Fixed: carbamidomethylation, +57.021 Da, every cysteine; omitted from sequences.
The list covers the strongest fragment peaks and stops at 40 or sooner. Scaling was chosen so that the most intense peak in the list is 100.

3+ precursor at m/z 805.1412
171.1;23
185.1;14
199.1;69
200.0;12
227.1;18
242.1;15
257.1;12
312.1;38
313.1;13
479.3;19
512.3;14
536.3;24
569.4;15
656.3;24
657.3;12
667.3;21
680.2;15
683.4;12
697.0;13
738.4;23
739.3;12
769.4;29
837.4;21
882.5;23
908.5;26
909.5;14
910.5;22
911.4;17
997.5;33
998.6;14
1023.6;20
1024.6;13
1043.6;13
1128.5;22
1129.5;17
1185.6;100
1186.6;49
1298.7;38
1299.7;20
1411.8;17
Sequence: unidentified

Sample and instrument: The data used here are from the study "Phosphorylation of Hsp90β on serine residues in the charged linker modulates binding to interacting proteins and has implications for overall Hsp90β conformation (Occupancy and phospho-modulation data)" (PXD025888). Species sampled: Homo sapiens. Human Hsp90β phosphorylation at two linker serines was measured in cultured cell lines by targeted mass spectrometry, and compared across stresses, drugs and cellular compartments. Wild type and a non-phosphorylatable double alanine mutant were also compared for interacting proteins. Spectra from Orbitrap Fusion. Fragment tolerance: 0.5 m/z.